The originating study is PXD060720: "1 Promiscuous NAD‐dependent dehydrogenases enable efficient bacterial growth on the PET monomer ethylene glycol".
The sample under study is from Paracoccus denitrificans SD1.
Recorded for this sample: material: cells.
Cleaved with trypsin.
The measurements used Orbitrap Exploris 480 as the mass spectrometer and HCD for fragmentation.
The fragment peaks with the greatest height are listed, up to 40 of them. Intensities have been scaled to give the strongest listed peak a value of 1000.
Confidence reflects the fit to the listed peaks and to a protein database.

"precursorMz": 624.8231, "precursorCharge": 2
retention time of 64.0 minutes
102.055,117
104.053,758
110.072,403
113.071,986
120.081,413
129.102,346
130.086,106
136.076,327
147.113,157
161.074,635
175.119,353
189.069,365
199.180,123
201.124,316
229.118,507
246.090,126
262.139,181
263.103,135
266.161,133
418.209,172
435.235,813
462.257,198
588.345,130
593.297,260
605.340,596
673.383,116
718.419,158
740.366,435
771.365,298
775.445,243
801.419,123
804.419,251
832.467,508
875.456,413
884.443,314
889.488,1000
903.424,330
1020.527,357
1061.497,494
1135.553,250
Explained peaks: 104.05 [immonium M], 136.08 [immonium Y], 175.12 [y1], 201.12 [a2], 229.12 [b2], 418.21 [y3-NH3], 435.24 [y3], 605.34 [y5], 718.42 [y6], 775.45 [y7], 832.47 [y8], 889.49 [y9], 1020.53 [y10], 1135.55 [y11]
Possible peptides:
#1 LDMGGGLGIPYR, near certain
Formula: C55H89N15O16S | Calculated mass: 1247.6332 Da | Error: -1.3 ppm | Explained intensity: 46% | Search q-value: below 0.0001 | Source protein: Diaminopimelate decarboxylase (lysA, A1B3L8) | Location: 234-245 | Species: Paracoccus denitrificans | Observed mass: 1247.632 Da | Order taken from the database: G8-I9, P10-Y11
Likely also present: GMGTYFMSIDK, 2+, precursor 625.28. Ions: 147.11 [y1], 189.07 [b2], 246.09 [b3], 262.14 [y2], 462.26 [y4], 593.30 [y5], 740.37 [y6], 903.42 [y7], 1061.50 [y9]